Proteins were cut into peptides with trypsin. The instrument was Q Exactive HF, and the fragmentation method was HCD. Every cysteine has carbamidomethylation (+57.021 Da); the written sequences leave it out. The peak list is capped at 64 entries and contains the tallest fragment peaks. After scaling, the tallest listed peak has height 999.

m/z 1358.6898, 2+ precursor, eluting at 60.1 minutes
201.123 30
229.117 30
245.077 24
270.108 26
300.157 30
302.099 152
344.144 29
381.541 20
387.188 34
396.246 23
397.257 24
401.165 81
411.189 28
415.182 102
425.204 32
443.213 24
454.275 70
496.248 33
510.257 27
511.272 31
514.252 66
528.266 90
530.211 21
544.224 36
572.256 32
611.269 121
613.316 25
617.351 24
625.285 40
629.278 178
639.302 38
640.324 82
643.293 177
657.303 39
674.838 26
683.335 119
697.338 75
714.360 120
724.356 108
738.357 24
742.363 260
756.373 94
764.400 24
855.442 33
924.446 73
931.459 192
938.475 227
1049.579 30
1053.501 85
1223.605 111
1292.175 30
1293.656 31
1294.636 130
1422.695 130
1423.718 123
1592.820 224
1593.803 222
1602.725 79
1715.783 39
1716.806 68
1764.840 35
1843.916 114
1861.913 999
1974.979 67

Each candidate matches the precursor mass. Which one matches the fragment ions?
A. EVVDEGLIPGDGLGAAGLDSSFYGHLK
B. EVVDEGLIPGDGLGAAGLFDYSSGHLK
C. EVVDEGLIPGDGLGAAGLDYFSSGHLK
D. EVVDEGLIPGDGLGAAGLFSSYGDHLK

A, i.e. EVVDEGLIPGDGLGAAGLDSSFYGHLK.

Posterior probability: 0.90
Annotated peaks:
201.12,a2
229.12,b2
245.08,int(DE)
270.11,int(PGD)
300.16,int(EGL)
302.10,int(DEG)
344.14,int(VDE)
397.26,y3
401.17,int(VDEG)
415.18,int(DEGL)
425.20,b4-H2O
443.21,b4
454.28,y4
572.26,b5
611.27,b6-H2O
617.35,y5
629.28,b6
674.84,y13-NH3²⁺
683.34,y13²⁺
724.36,b7-H2O
742.36,b7
764.40,y6
855.44,b8
931.46,y19²⁺
938.48,y8
1053.50,y9
1223.61,y11
1294.64,b13
1422.70,b15
1592.82,y16
1764.84,y18
1843.92,y19-H2O
1861.91,y19
1974.98,y20